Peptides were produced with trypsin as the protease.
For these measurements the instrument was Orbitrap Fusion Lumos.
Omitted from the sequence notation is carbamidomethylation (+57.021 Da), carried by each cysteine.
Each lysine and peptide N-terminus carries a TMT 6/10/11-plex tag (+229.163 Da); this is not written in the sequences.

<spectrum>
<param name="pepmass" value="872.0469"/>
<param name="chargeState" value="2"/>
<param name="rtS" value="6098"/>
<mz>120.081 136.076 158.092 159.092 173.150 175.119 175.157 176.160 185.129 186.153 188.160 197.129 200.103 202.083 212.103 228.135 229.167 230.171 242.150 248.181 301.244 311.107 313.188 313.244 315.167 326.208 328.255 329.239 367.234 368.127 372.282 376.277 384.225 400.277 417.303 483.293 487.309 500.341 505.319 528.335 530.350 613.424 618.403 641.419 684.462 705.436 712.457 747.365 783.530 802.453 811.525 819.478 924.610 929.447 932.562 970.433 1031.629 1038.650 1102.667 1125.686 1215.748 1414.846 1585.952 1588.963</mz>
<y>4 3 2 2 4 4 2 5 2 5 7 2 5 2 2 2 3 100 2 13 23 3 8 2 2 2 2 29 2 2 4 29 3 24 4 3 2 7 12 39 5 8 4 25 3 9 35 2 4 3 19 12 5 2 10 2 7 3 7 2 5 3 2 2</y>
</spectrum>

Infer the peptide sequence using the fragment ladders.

Precursor m/z 872.0469 at 2+ works out to 1742.079 Da neutral mass.

From a start of water plus a proton (19.018), the y ions read from the C-terminal end:
y1 376.277: +357.259 = K(+229.16)
y2 505.319: +129.042 = E
y3 618.403: +113.084 = L/I
y4 705.436: +87.033 = S
y5 819.478: +114.042 = N
y6 932.562: +113.084 = L/I
y7 1031.629: +99.067 = V
y8 1102.667: +71.038 = A
y9 1215.748: +113.081 = L/I
y11 1414.846: +199.098 = a gap (could be A + Q, in either order)
Gap from the last y ion to MH+: 328.24 = V with the terminal +229.16

For the b series, read from the N-terminus and start from a proton (1.007):
b1 329.239: +328.232 = V with the terminal +229.16
b2 400.277: +71.038 = A
b3 528.335: +128.058 = Q
b4 641.419: +113.084 = L/I
b5 712.457: +71.038 = A
b6 811.525: +99.068 = V
b7 924.610: +113.085 = L/I
b8 1038.650: +114.040 = N
b9 1125.686: +87.036 = S
From the last b ion to the whole peptide (MH+, less water): 599.39 = a gap that this step does not resolve

VAQLAVINSLEK, calculated mass 1742.071 Da, is the peptide that was matched. These steps cannot tell L from I.

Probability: 0.99
Peaks accounted for:
mz,ion
230.171,tag ion
528.335,b3
712.457,b5
376.277,y1
329.239,b1
641.419,b4
400.277,b2
301.244,a1
811.525,b6
819.478,y5
505.319,y2
932.562,y6
705.436,y4
613.424,a4
313.188,int. AQL
1102.667,y8
1031.629,y7
500.341,a3
924.610,b7
1215.748,y9
200.103,int. AQ
372.282,a2
618.403,y3
783.530,a6
384.225,int. AQLA
1414.846,y11
1038.650,b8
802.453,y5-NH3
684.462,a5
1125.686,b9
242.150,int. QL
487.309,y2-H2O
315.167,int. INS
185.129,int. LA
202.083,int. NS
228.135,int. IN